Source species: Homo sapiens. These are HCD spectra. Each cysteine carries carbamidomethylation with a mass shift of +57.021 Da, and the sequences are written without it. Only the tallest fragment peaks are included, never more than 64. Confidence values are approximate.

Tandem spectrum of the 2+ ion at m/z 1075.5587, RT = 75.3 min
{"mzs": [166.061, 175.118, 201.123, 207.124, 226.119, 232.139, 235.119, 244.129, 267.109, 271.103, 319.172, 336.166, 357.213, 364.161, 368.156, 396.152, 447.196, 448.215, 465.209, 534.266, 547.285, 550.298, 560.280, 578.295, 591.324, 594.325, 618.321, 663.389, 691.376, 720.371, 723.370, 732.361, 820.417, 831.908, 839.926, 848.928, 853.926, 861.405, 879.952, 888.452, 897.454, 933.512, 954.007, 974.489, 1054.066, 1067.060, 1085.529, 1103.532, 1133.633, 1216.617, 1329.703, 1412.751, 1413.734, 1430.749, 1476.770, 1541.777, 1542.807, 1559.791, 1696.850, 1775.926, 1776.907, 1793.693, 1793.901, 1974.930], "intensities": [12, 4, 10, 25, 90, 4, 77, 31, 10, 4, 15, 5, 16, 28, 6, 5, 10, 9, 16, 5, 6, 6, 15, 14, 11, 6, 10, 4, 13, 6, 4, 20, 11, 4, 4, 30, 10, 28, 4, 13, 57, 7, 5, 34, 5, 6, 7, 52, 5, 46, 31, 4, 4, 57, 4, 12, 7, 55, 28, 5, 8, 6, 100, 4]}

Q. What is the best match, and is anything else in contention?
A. [+43.0058]-SLLPHETLLEIENAVESGR, 99%

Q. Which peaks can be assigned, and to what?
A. 175.118 -> y1; 232.139 -> y2; 319.172 -> y3; 448.215 -> y4; 547.285 -> y5; 618.321 -> y6; 732.361 -> y7; 861.405 -> y8; 974.489 -> y9; 1103.532 -> y10; 1216.617 -> y11; 1329.703 -> y12; 1430.749 -> y13; 1559.791 -> y14; 1696.850 -> y15; 848.928 -> y15^2; 1793.901 -> y16; 897.454 -> y16^2; 244.129 -> b2; 357.213 -> b3; 591.324 -> b5; 720.371 -> b6; 1085.529 -> y10-H2O; 1413.734 -> y13-NH3; 1541.777 -> y14-H2O; 839.926 -> y15-H2O^2; 888.452 -> y16-H2O^2; 226.119 -> b2-H2O; 207.124 -> int(PH-CO); 235.119 -> int(PH); 267.109 -> int(HE); 364.161 -> int(PHE); 368.156 -> int(HET); 465.209 -> int(PHET); 578.295 -> int(PHETL); 691.376 -> int(PHETLL)

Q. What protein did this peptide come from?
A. [Pyruvate dehydrogenase [acetyl-transferring]]-phosphatase 1, mitochondrial (PDP1, Q9P0J1), residues 166 to 184.

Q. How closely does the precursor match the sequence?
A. Error in ppm: +0.6 (calculated m/z 1075.5580).